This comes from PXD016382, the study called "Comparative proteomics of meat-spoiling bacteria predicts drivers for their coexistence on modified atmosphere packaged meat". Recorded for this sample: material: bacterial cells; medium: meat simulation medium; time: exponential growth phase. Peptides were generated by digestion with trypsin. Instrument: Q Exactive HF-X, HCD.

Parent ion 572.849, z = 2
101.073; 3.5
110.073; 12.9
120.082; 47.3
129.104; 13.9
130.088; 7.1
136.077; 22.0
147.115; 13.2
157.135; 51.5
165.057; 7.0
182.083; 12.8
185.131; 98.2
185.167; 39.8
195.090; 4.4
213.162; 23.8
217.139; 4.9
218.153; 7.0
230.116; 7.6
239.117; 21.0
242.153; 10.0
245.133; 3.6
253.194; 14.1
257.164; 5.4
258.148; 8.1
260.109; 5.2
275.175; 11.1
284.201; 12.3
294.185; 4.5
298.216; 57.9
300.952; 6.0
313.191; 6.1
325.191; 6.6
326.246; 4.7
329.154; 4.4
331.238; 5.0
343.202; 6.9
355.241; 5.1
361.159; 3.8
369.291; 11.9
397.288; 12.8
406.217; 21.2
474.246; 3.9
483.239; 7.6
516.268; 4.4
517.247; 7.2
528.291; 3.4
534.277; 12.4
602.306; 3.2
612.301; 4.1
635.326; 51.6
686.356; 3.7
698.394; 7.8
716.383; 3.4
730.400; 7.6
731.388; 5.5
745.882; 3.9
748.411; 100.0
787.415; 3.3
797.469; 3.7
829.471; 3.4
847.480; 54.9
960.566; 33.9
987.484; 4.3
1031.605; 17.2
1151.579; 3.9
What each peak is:
y(1) 147.12
y(2) 275.18
y(3) 406.22
y(4) 534.28
y(5) 635.33
y(6) 748.41
y(7) 847.48
y(8) 960.57
y(9) 1031.61
b(2) 185.13
b(3) 298.22
b(4) 397.29
y(1)-H2O 129.10
y(1)-NH3 130.09
y(2)-H2O 257.16
y(2)-NH3 258.15
y(4)-H2O 516.27
y(4)-NH3 517.25
y(6)-H2O 730.40
y(6)-NH3 731.39
y(7)-H2O 829.47
a(2) 157.14
a(4) 369.29
internal-LV-CO 185.17
internal-LV 213.16
internal-TQ 230.12
internal-QM 260.11
internal-ALV 284.20
internal-LTQ-H2O 325.19
internal-LVL 326.25
internal-LTQ 343.20
internal-TQM 361.16
internal-LTQM 474.25
Q immonium 101.07
Plausible peptides:
1. LALVLTQMQK | 99%
Modified residues: none; Elemental formula: C51H93N13O14S; Calculated mass: 1143.6686 Da; From protein: DNA polymerase III polC-type (KII88_07480, A0AB35G0L3); Taxon: Leuconostoc gelidum; Order not shown by the fragments: none